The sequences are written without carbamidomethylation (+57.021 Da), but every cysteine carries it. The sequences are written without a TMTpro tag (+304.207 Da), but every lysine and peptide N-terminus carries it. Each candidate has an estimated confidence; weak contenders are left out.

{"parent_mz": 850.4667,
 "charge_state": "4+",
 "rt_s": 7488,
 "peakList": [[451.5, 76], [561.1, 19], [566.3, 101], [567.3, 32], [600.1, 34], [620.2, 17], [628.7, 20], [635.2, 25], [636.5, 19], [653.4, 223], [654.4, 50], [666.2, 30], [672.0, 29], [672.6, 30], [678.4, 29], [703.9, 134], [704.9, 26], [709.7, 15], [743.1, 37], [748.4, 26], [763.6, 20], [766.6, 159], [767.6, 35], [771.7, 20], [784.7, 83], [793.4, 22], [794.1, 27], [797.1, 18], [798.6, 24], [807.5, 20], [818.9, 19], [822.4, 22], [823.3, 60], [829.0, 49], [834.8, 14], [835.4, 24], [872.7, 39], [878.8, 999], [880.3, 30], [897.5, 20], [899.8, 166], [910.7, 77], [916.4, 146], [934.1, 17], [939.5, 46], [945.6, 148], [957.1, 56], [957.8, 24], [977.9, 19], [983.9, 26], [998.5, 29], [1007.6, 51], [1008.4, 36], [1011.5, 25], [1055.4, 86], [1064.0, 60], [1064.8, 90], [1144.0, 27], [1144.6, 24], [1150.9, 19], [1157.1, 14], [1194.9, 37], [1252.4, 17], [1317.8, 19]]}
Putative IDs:
1. VKEYQVETIVDTLCTNMLSDK (very strong)
Modifications: only the fixed ones
Monoisotopic mass: 3397.8295 Da
Precursor error: +2.4 ppm
Explained intensity: 56%
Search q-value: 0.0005
Protein match: Cullin-associated NEDD8-dissociated protein 1 (Cand1, Q6ZQ38)
Position in protein: 79-99
Protein's organism: Mus musculus
Stretches of unproven order: V1-V10, L13-T15
Ions assigned:
mz,ion
451.5,y1
566.3,y2
567.3,y2 iso1
653.4,y3
654.4,y3 iso1
766.6,y4
767.6,y4 iso1
784.7,b8-H2O++
878.8,b17+++
897.5,y5
899.8,b10++
957.1,b11++
1007.6,b12++
1011.5,y6
1055.4,b13-H2O++
1194.9,b15++

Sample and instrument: The sample analysed here came from Mus musculus. Conditions of this sample: material: retina; mixed conditions: nine mouse strains at 4, 12 and 18 months, both sexes, plus pooled carrier channel. Proteins were digested with trypsin. The peptide ions were fragmented by CID; the mass spectrometer was Orbitrap Eclipse. Low-resolution MS/MS; allow 0.5 m/z on fragment masses.